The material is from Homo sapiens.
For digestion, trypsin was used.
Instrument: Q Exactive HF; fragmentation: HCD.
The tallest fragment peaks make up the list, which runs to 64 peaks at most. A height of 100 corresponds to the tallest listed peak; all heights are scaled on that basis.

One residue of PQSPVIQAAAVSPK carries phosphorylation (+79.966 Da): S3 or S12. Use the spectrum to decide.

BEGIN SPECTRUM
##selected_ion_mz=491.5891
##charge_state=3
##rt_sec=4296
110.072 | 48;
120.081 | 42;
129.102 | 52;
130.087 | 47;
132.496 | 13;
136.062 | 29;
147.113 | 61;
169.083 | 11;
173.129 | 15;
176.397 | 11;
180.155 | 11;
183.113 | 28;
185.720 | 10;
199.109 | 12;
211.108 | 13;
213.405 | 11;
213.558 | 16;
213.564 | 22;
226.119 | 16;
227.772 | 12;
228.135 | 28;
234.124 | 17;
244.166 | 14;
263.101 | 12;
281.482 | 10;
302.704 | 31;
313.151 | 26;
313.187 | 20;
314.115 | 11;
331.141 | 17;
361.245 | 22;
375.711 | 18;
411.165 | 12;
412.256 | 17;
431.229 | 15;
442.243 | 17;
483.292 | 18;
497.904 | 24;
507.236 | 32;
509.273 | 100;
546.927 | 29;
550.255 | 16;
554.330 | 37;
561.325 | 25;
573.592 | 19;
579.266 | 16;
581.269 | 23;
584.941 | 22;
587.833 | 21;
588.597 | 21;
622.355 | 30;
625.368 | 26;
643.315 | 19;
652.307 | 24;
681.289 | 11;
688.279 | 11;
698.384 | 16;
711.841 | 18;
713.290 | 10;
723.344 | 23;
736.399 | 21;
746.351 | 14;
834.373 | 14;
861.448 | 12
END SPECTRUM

It sits on S12: PQSPVIQAAAVS[Phospho]PK. When tested against b3 at 313.151, b5 at 509.273 and b6 at 622.355, the placement at S12 holds and the placement at S3 does not.

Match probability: 0.99
Identified fragments: 147.113 y1, 244.166 y2, 411.165 y3, 581.269 y5, 652.307 y6, 723.344 y7, 226.119 b2, 313.151 b3, 509.273 b5, 622.355 b6, 129.102 y1-H2O, 130.087 y1-NH3, 313.187 y3-H3PO4, 412.256 y4-H3PO4, 483.292 y5-H3PO4, 554.330 y6-H3PO4, 625.368 y7-H3PO4, 834.373 y8-NH3